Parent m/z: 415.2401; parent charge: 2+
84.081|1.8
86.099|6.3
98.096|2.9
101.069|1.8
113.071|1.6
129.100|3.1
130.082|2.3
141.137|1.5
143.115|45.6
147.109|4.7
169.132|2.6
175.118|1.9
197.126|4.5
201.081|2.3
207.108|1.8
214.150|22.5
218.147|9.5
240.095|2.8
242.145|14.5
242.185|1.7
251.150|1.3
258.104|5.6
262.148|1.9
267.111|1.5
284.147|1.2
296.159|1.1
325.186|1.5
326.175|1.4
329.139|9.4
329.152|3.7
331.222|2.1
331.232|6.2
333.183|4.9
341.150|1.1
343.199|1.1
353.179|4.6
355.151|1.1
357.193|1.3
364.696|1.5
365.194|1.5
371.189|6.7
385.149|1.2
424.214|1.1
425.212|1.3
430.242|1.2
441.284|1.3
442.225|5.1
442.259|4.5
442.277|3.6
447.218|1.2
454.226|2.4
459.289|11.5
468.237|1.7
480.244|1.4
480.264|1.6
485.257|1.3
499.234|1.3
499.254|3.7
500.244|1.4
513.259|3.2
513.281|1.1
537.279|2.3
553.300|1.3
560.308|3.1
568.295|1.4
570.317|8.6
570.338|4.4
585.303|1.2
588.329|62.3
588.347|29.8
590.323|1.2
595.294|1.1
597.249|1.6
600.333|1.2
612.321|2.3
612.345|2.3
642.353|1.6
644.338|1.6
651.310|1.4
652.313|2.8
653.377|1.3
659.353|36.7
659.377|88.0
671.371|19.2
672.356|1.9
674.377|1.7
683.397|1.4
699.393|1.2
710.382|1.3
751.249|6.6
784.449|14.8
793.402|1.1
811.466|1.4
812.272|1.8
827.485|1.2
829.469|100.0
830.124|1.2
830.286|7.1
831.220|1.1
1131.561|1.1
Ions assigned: 147.11 -> y1; 218.15 -> y2; 331.23 -> y3; 459.29 -> y4; 588.33 -> y5; 659.38 -> y6; 242.15 -> b2; 371.19 -> b3; 499.25 -> b4; 612.35 -> b5; 129.10 -> y1-H2O; 442.26 -> y4-NH3; 570.32 -> y5-H2O; 642.35 -> y6-NH3; 353.18 -> b3-H2O; 595.29 -> b5-NH3; 143.12 -> a1; 214.15 -> a2; 343.20 -> a3; 829.47 -> p; 442.23 -> internal-AEQL; 84.08 -> K-NH3 immonium; 86.10 -> L/I immonium; 101.07 -> Q immonium
Plausible peptides:
1. (+57.02)-LAEQLAK	75%

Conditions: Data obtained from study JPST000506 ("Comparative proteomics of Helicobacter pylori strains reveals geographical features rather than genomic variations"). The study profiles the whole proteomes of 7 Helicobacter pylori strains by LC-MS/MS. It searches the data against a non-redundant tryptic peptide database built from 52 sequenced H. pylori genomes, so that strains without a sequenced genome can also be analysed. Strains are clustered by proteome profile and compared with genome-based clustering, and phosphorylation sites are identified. Recorded for this sample: organism: Helicobacter pylori. Enzymatic digestion was performed using trypsin.